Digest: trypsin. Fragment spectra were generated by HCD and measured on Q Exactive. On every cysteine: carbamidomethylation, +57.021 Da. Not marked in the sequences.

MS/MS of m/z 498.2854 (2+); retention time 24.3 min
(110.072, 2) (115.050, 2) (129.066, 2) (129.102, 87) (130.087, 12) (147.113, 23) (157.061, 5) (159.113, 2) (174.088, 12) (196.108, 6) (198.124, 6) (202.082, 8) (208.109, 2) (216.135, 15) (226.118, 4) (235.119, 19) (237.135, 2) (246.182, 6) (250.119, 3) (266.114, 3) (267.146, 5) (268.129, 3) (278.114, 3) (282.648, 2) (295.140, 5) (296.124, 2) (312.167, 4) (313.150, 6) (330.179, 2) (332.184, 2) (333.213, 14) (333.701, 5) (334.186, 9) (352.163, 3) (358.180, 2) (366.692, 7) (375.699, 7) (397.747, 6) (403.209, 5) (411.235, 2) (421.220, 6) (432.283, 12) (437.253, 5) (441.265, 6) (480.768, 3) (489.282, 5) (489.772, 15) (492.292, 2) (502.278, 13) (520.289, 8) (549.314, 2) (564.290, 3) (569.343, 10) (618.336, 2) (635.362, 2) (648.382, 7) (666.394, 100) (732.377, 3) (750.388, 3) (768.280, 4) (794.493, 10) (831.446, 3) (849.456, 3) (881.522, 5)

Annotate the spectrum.
y1 +K	147.11
y2 +V	246.18
y3 +S	333.21
y4 +V	432.28
y5 +H	569.34
y6 +P	666.39
y6^2+	333.70
y7 +K	794.49
y7^2+	397.75
y8 +S	881.52
y8^2+	441.27
b2 +NS	202.08
b3 +K	330.18
b5 +PH	564.29
b5^2+	282.65
b6^2+ +V	332.18
b7 +S	750.39
b7^2+	375.70
b8 +V	849.46
y1-H2O	129.10
y1-NH3	130.09
y6-H2O	648.38
b3-H2O	312.17
b3-NH3	313.15
b7-H2O	732.38
b7-H2O^2+	366.69
b8-H2O	831.45
a2	174.09
precursor-H2O^2+	489.28
precursor-NH3^2+	489.77
SK-H2O internal	198.12
SK internal	216.14
PH internal	235.12
HV internal	237.14
PHV internal	334.19
PHVS internal	421.22
PHVSV internal	520.29
Imm-H	110.07

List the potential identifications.
NSKPHVSVK
Confidence: confident